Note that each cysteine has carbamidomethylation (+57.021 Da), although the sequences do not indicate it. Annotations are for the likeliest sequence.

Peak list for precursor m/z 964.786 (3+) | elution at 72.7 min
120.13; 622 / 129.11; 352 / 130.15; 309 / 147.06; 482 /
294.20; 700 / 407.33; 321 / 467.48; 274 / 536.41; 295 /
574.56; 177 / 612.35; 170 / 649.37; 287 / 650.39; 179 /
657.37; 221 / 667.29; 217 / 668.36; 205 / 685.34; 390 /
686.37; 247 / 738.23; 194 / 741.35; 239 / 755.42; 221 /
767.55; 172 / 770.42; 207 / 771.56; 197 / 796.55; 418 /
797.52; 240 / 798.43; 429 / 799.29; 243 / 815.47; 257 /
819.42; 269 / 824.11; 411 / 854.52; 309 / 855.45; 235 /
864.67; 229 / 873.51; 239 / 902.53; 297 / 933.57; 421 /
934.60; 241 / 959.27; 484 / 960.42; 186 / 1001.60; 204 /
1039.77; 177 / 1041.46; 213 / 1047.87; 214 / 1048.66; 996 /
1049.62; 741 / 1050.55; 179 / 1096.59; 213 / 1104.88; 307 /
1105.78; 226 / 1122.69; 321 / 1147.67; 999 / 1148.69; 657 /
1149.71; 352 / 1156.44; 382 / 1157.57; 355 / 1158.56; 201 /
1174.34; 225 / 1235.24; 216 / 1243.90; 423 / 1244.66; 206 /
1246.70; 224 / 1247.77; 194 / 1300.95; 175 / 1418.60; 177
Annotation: 120.13 immonium F, 129.11 y1-H2O, 147.06 y1, 294.20 y2, 407.33 y3, 467.48 y7++, 536.41 y4, 574.56 y9++, 649.37 y5, 657.37 a7, 667.29 b7-H2O, 685.34 b7, 738.23 y12++, 770.42 a8, 796.55 y6, 797.52 y6 13C, 798.43 b8, 799.29 b8 13C, 824.11 b16++, 854.52 y22+++, 873.51 b17++ or y23+++, 902.53 y24+++, 933.57 y7, 934.60 y7 13C, 1041.46 b11, 1047.87 y18++, 1048.66 y8, 1049.62 y8 13C, 1104.88 y19++, 1122.69 b21++, 1147.67 y9, 1148.69 y9 13C, 1156.44 b12, 1243.90 b23++, 1246.70 y10, 1247.77 y10 13C, 1418.60 b14
Call: STSGNTHLGGEDFDNNVVDHFIELFK
Estimated confidence: 0.99
Mods: none | Molecular formula: C127H186N34O44 | Calculated monoisotopic mass: 2891.3362 Da | Bond coverage: 17 of 25 | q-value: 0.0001 | Species: Exaiptasia diaphana | Neutral mass: 2891.336 Da

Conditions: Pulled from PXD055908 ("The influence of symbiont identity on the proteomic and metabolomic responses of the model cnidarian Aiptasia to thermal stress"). Species sampled: Exaiptasia diaphana. Sample details: material: host tissue fraction (symbionts removed). Protein cleavage by trypsin. The peptide ions were fragmented by HCD; the mass spectrometer was Orbitrap Fusion Lumos. The fragment scans are low resolution (about ±0.5 m/z).